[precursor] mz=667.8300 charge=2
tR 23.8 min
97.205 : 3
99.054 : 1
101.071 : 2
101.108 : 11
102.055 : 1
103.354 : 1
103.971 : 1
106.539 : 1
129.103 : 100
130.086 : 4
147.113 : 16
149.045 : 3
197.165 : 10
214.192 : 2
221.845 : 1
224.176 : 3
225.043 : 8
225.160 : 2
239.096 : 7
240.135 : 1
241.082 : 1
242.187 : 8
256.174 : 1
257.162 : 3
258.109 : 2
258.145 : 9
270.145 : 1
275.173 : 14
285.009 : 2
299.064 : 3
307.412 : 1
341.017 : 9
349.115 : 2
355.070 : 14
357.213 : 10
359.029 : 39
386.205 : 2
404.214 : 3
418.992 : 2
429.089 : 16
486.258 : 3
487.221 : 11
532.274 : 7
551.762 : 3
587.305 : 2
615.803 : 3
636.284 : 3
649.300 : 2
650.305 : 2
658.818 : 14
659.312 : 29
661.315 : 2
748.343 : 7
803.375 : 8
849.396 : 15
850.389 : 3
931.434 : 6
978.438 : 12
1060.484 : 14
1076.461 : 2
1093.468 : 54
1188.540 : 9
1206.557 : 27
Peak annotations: 147.113 (y1 +K); 275.173 (y2 +Q); 404.214 (y3 +E); 532.274 (y4 +Q); 661.315 (y5 +E); 748.343 (y6 +S); 849.396 (y7 +T); 978.438 (y8 +E); 1093.468 (y9 +D); 1206.557 (y10 +I); 242.187 (b2 +KI); 357.213 (b3 +D); 486.258 (b4 +E); 587.305 (b5 +T); 803.375 (b7 +SE); 931.434 (b8 +Q); 1060.484 (b9 +E); 1188.540 (b10 +Q); 129.103 (y1-H2O); 130.086 (y1-NH3); 257.162 (y2-H2O); 258.145 (y2-NH3); 386.205 (y3-H2O); 224.176 (b2-H2O); 225.160 (b2-NH3); 101.108 (a1); 214.192 (a2); 658.818 (p-H2O 2+); 659.312 (p-NH3 2+); 258.109 (int EQ); 101.071 (imm(Q)); 102.055 (imm(E))
Top hit: KIDETSEQEQK (prob. 99%)
Matched intensity: 72%
Bond coverage: 10 of 10
Order not shown by the fragments: none

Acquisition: This one is from Homo sapiens. The sample: material: glioblastoma cell line cells. Method used for fragmentation: HCD.